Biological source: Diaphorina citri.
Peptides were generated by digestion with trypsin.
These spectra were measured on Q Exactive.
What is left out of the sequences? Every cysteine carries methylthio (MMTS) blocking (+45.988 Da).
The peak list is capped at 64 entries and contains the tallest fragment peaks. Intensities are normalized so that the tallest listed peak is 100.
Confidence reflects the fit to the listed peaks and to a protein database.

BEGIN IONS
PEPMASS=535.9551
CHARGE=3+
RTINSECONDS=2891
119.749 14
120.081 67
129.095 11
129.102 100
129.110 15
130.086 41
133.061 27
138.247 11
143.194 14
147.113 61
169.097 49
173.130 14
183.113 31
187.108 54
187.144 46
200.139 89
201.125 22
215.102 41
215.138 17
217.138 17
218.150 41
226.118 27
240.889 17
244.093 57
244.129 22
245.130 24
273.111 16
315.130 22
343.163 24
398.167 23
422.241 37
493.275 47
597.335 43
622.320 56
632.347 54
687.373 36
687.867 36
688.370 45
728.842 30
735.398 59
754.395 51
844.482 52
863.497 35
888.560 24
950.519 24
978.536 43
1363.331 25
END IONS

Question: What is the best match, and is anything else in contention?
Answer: VDQATLDKLEAGFAK
Chance of being right: 99%

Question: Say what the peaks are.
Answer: 120.081 = imm F; 129.102 = y1-H2O; 130.086 = y1-NH3; 147.113 = y1; 183.113 = y3(2+); 187.108 = a2; 187.144 = internal TL-CO; 200.139 = y2-H2O; 201.125 = y2-NH3; 215.102 = b2; 215.138 = internal TL; 218.150 = y2; 244.093 = internal DQ; 244.129 = internal DK; 315.130 = internal DQA; 343.163 = b3; 422.241 = y4; 493.275 = y5; 622.320 = y6; 632.347 = y12(2+); 687.373 = y13-H2O(2+); 687.867 = y13-NH3(2+); 688.370 = y13-NH3(2+) isotope; 735.398 = y7; 863.497 = y8; 978.536 = y9

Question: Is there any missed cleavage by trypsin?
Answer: Yes, 1; the enzyme did not cut after K8.

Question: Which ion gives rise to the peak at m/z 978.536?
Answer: At m/z 978.536 the ion is y9, which denotes the last 9 residues (DKLEAGFAK), charge 1+.